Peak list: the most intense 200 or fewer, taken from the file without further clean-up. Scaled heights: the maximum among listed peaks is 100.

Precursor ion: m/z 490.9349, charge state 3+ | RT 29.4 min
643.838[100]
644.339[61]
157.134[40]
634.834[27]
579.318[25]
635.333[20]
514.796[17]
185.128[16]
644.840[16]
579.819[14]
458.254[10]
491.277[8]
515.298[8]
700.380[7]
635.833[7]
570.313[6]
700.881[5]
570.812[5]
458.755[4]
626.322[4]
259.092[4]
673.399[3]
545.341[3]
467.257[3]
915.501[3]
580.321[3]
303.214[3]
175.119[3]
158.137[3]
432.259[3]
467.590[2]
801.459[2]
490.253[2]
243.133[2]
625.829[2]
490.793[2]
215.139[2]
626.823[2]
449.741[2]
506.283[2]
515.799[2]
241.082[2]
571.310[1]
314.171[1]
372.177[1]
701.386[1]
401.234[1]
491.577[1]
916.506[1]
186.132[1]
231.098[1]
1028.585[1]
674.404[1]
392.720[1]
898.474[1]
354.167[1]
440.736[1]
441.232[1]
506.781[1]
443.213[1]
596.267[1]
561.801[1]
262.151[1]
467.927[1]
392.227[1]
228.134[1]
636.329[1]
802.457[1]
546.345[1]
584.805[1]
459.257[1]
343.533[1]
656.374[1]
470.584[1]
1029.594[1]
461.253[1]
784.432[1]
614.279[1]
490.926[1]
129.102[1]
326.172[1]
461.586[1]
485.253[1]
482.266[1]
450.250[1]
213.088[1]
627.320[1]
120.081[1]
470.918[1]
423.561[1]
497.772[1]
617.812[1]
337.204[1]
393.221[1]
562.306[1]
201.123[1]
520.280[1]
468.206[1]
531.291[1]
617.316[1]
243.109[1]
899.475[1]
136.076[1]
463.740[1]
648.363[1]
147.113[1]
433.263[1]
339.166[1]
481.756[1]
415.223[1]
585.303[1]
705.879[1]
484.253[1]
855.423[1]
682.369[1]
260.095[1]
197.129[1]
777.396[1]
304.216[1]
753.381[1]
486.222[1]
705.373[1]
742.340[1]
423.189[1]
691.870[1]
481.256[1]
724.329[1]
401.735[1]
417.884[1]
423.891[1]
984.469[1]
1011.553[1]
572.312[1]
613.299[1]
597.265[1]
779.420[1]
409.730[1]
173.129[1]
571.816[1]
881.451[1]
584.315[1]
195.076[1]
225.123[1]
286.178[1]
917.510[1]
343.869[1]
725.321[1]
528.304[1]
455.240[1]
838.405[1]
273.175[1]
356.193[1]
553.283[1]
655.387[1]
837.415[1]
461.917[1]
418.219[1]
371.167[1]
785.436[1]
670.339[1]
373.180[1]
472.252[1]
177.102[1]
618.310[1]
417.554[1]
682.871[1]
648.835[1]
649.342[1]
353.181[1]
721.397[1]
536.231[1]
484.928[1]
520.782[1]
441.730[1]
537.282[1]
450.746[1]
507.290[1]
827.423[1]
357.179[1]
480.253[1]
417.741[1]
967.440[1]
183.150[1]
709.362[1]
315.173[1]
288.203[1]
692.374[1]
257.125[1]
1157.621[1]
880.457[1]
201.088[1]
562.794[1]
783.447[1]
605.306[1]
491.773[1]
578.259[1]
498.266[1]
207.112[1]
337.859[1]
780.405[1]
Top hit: ALEELNQQLEKR
Confidence: 0.99
Alternatives: none close
PTMs: none
Elemental formula: C62H107N19O22
Calculated mass: 1469.7838 Da
Mass error: -0.6 ppm
Measured neutral mass: 1469.783 Da
Residues the ladder does not order: none
Assignments: 175.119 = y1; 303.214 = y2; 432.259 = y3; 545.341 = y4; 273.175 = y4(2+); 673.399 = y5; 337.204 = y5(2+); 801.459 = y6; 401.234 = y6(2+); 915.501 = y7; 458.254 = y7(2+); 1028.585 = y8; 514.796 = y8(2+); 1157.621 = y9; 579.318 = y9(2+); 643.838 = y10(2+); 700.380 = y11(2+); 467.257 = y11(3+); 185.128 = b2; 314.171 = b3; 443.213 = b4; 670.339 = b6; 655.387 = y5-18; 656.374 = y5-17; 783.447 = y6-18; 784.432 = y6-17; 392.227 = y6-18(2+); 392.720 = y6-17(2+); 898.474 = y7-17; 449.741 = y7-17(2+); 1011.553 = y8-17; 506.283 = y8-17(2+); 570.313 = y9-18(2+); 634.834 = y10-18(2+); 691.870 = y11-17(2+); 157.134 = a2; 286.178 = a3; 484.928 = prec-18(3+); 215.139 = LE-28 internal; 225.123 = LE-18 internal; 228.134 = LN internal; 231.098 = EE-28 internal; 241.082 = EE-18 internal; 243.109 = NQ internal; 243.133 = LE internal; 257.125 = QQ internal; 259.092 = EE internal; 339.166 = ELN-18 internal; 354.167 = LEE-18 internal; 356.193 = LNQ internal; 357.179 = ELN internal; 371.167 = NQQ internal; 372.177 = LEE internal; 484.253 = LNQQ internal; 486.222 = EELN internal; 158.137 = a2+i; 186.132 = b2+i; 260.095 = EE internal+i; 304.216 = y2+i; 315.173 = b3+i; 373.180 = LEE internal+i; 393.221 = y6-17(2+)+i; 401.735 = y6(2+)+i; 433.263 = y3+i; 458.755 = y7(2+)+i; 459.257 = y7(2+)+2i; 467.590 = y11(3+)+i; 467.927 = y11(3+)+2i; 506.781 = y8-17(2+)+i; 515.298 = y8(2+)+i; 515.799 = y8(2+)+2i; 546.345 = y4+i; 570.812 = y9-18(2+)+i; 571.310 = y9-18(2+)+2i; 571.816 = y9-18(2+)+3i; 579.819 = y9(2+)+i; 580.321 = y9(2+)+2i; 635.333 = y10-18(2+)+i; 635.833 = y10-18(2+)+2i; 636.329 = y10-18(2+)+3i; 644.339 = y10(2+)+i; 644.840 = y10(2+)+2i; 674.404 = y5+i; 692.374 = y11-17(2+)+i; 700.881 = y11(2+)+i; 701.386 = y11(2+)+2i; 785.436 = y6-17+i; 802.457 = y6+i; 899.475 = y7-17+i; 916.506 = y7+i; 917.510 = y7+2i; 1029.594 = y8+i

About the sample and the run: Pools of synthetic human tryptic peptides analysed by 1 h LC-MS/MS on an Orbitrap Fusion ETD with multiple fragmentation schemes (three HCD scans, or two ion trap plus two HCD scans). Sample details: run type: standard. Fragmentation was carried out by HCD. Origin: chemical peptide synthesis.